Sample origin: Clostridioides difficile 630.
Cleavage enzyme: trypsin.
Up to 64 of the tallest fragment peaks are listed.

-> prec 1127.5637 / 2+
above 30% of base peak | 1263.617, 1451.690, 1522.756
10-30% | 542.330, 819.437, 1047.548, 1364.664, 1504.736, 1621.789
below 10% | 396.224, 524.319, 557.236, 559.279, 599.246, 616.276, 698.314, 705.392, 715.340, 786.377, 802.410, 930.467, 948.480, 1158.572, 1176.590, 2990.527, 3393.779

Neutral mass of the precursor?
The calculation (m/z − 1.00728) × 2 returns 2253.113 Da.

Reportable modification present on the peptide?
Nope.

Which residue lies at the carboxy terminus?
K = lysine.

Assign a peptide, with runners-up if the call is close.
NIYGGQVASTSEVENYPAVQK (99%)

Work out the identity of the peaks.
542.330  y5
705.392  y6
819.437  y7
948.480  y8
1047.548  y9
1176.590  y10
1263.617  y11
1364.664  y12
1451.690  y13
802.410  y7-NH3
930.467  y8-H2O
1158.572  y10-H2O
1504.736  y14-H2O
616.276  b6-NH3
715.340  b7-NH3
786.377  b8-NH3
396.224  internal PAVQ

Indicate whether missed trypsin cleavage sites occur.
None.

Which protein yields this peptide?
Thioredoxin reductase (trxB2, Q185Q5), residues 33 to 53.